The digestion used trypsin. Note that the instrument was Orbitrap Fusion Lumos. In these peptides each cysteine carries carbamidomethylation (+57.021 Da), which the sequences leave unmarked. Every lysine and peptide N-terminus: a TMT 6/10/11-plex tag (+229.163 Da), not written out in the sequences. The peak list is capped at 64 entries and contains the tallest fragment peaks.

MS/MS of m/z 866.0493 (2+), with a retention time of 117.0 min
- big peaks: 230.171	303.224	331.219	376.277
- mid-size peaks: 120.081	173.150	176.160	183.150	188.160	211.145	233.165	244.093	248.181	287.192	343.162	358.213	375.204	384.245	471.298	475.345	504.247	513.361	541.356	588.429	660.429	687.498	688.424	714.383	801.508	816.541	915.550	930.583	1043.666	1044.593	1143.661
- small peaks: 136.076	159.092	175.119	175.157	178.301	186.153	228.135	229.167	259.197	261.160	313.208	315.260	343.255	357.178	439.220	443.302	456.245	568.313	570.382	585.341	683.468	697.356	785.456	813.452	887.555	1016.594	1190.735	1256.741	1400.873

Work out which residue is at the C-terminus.
Lysine, symbol K.

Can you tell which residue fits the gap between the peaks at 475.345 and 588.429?
It works out to 113.084, which fits leucine or isoleucine (L/I) (residue mass 113.084).

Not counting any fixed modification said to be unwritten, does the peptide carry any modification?
Nope.

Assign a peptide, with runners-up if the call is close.
TPIFLNEVLVK (prob. 99%)

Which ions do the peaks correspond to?
F immonium	120.081
internal PI-CO	183.150
internal PI	211.145
internal LN	228.135
whole tag	230.171
internal IF-CO	233.165
internal NE	244.093
internal IF	261.160
a1	303.224
b1	331.219
internal NEV	343.162
internal LNE	357.178
internal PIF	358.213
internal FLN	375.204
y1	376.277
internal LNEV	456.245
internal PIFL	471.298
y2	475.345
internal FLNE	504.247
a3	513.361
b3	541.356
internal PIFLN	585.341
y3	588.429
a4	660.429
y4	687.498
b4	688.424
internal PIFLNE	714.383
b5	801.508
y5	816.541
a6	887.555
b6	915.550
y6	930.583
a7	1016.594
y7	1043.666
b7	1044.593
b8	1143.661
y8	1190.735
b9	1256.741
y10	1400.873

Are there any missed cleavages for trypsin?
Zero.

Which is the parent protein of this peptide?
Intersectin-1 (Itsn1, Q9Z0R4), residues 1511 to 1521; it is shared, with other genes numbering 2.

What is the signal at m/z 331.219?
The ion b1 accounts for m/z 331.219: the first residue (T), charge 1+.

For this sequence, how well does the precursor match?
The theoretical value, m/z 866.0447, yields a relative error of +5.3 ppm.